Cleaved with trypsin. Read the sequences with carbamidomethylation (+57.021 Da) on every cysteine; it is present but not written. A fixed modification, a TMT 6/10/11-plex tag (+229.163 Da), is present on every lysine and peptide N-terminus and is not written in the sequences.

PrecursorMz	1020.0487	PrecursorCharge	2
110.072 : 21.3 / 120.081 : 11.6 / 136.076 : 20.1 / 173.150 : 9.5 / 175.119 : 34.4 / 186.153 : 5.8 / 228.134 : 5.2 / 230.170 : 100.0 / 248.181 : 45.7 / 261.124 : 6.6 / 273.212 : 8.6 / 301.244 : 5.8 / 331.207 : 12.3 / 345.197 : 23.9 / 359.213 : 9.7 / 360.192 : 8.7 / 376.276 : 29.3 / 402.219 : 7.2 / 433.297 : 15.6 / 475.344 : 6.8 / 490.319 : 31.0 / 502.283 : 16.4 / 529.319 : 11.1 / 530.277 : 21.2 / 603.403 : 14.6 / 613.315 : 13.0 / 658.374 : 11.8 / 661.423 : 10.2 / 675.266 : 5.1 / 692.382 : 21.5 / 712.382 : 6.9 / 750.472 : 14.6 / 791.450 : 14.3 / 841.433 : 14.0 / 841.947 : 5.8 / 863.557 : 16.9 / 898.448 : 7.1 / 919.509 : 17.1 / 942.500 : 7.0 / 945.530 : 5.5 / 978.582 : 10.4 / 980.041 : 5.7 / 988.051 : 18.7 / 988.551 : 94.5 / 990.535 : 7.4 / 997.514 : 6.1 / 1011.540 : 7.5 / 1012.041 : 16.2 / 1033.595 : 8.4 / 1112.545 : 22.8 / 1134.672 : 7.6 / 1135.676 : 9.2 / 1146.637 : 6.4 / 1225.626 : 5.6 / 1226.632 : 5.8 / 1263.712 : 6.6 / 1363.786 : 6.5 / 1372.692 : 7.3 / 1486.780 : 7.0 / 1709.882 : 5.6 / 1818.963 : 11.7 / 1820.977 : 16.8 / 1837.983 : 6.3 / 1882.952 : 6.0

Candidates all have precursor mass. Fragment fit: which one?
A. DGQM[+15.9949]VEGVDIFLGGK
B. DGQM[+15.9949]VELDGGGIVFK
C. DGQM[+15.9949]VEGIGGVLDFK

A, namely DGQM[+15.9949]VEGVDIFLGGK. How many b and y ions does each candidate match? 12 for A, 6 for B and 6 for C.

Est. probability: 99%
Peak assignments: 376.276 y1 | 433.297 y2 | 490.319 y3 | 603.403 y4 | 750.472 y5 | 863.557 y6 | 978.582 y7 | 1134.672 y9 | 1263.712 y10 | 345.197 b1 | 402.219 b2 | 530.277 b3 | 613.315 b4-CH4SO | 712.382 b5-CH4SO | 898.448 b7-CH4SO | 997.514 b8-CH4SO | 1112.545 b9-CH4SO | 1225.626 b10-CH4SO | 1372.692 b11-CH4SO | 502.283 a3 | 988.051 p-CH4SO²⁺ | 1011.540 p-NH3²⁺ | 228.134 int(LGG) | 120.081 immonium F | 230.170 intact tag | 1012.041 p-NH3²⁺ iso1 | 1135.676 y9 iso1 | 1226.632 b10-CH4SO iso1